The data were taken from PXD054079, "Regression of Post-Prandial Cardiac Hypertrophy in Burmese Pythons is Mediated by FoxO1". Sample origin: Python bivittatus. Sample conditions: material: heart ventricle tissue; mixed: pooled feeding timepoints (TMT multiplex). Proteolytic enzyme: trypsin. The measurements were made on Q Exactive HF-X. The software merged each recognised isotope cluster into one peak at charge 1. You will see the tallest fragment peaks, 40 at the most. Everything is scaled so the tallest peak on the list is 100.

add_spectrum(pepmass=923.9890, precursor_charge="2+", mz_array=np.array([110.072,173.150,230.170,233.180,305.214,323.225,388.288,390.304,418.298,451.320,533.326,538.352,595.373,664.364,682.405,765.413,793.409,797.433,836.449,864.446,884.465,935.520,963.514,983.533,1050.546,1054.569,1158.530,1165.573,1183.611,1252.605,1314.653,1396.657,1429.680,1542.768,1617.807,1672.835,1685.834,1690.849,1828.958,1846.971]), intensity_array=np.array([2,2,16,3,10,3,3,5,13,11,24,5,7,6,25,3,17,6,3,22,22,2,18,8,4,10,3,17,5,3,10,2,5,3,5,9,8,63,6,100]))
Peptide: [TMTpro]-LDMEAVSDSGSK[TMTpro]
Confidence in the match: 99%
Mods: a TMTpro tag on the N-terminus and a TMTpro tag on K12; Elemental formula: C65[13C]14H133N15[15N]4O28S; Species: Python bivittatus; Neutral mass: 1845.963 Da; Stretches of unproven order: none
Assigned peaks: y1 (451.320), y2 (538.352), y3 (595.373), y4 (682.405), y5 (797.433), y6 (884.465), y7 (983.533), y8 (1054.569), y9 (1183.611), y10 (1314.653), y11 (1429.680), b1 (418.298), b2 (533.326), b3 (664.364), b4 (793.409), b5 (864.446), b6 (963.514), b7 (1050.546), b8 (1165.573), b9 (1252.605), b11 (1396.657), a1 (390.304), a4 (765.413), a5 (836.449), a6 (935.520), precursor (1846.971), tag ion (305.214)